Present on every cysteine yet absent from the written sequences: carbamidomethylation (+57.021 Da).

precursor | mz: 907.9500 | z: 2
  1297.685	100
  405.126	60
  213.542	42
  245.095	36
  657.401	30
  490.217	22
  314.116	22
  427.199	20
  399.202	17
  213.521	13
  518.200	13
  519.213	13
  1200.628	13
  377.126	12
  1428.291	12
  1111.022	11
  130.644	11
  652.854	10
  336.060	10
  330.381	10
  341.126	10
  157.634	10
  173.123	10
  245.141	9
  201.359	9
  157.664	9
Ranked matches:
- PM[Oxidation]CIPPPYADLGK[Acetyl]AAR [0.90]
Modifications: oxidation on M2 and acetylation on K13 | Mass error: -0.0 ppm | Explained intensity: 55% | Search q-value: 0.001 | Source protein: Non-selective voltage-gated ion channel VDAC2 (Vdac2, Q60930) | Location: 12-27 | Organism: Mus musculus | Order taken from the database: P1-M2, P6-D10, L11-R16
Peaks accounted for:
| m/z | ion |
|---|---|
| 245.095 | b2 |
| 341.126 | b3-CH4SO |
| 377.126 | a3 |
| 405.126 | b3 |
| 490.217 | a4 |
| 518.200 | b4 |
| 657.401 | y6 |
| 1200.628 | y11 |
| 1297.685 | y12 |

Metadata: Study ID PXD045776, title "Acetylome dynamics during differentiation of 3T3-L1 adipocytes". Sample from Mus musculus. Sample details: strain: 3T3-L1; material: differentiating adipocyte cells; extract: acetyl-lysine peptide immunoaffinity enrichment. Enzymatic digestion was performed using trypsin. The experiment used Q Exactive HF as its mass spectrometer.